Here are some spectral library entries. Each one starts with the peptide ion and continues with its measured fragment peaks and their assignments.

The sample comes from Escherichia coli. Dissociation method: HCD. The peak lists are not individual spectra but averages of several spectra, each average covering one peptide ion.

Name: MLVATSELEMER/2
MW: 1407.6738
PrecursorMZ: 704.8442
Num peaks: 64
101.07 11
129.10 11
136.08 10
147.11 8
155.08 8
157.13 7
172.12 11
175.12 17 y1
184.07 23
185.06 14
185.13 16
186.09 8
187.14 7
201.12 10
202.08 36
212.10 10
213.05 8
215.14 10
217.14 52 a2
230.08 100
230.11 13
242.15 11
245.13 42 b2
257.12 7
268.17 7
270.11 19
284.12 10
286.18 17
323.14 9
325.15 8
325.19 12
326.14 11
343.16 48
344.20 12 b3
396.22 14
414.23 18
436.22 8
506.76 17
507.26 30
509.31 8
525.27 9
531.33 18
615.31 21
677.33 9 y5
726.39 8
743.41 86
744.41 89
829.53 12
830.53 13
884.41 9
885.41 12
893.40 16 y7
916.46 8
994.45 22 y8
995.47 8 y8+i
1012.51 54
1013.51 91
1065.49 32 y9
1111.58 12
1112.58 22
1164.56 20 y10
1225.66 12
1296.70 9
1297.70 10
How sure: confident, 99%

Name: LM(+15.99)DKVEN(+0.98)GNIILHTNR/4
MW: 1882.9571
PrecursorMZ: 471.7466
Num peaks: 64
110.07 24 imm H
120.08 9
129.06 13
129.10 28
159.07 9
169.13 9
172.07 9
175.12 21 y1
180.10 35
183.11 14
186.12 35
187.07 25
197.13 11 b2-CH4SO
199.18 16
214.12 34
226.08 19
226.12 10
228.13 7
244.09 39
244.12 9
251.15 9
255.13 9
258.11 30
261.12 10 b2
264.13 28 y4(2+)
285.15 17 int. GNI
287.10 13 int. N(+0.98)GN
288.20 7
289.16 10 y2
301.11 43
312.15 24 b3-CH4SO
320.68 15 y5(2+)
325.15 20
327.13 19
355.16 12
372.15 74
372.19 9 y3-H2O
377.22 12 y6(2+)
390.21 41 y3
400.18 27 int. N(+0.98)GNI
408.18 18
426.19 85
437.18 9
443.22 36
453.21 19
454.19 30
509.26 8 y4-H2O
509.73 12 b9(2+)
510.23 14 y4-NH3
519.29 20 y9(2+)
527.26 87 y4
568.29 8 y10-NH3(2+)
576.80 13 y10(2+)
602.31 19
632.32 9 y11-H2O(2+)
640.35 100 y5
641.83 8
642.34 8
650.32 9
690.86 8 y12(2+)
753.43 51 y6
763.41 9
866.51 8 y7
905.36 15
How sure: confident, 98%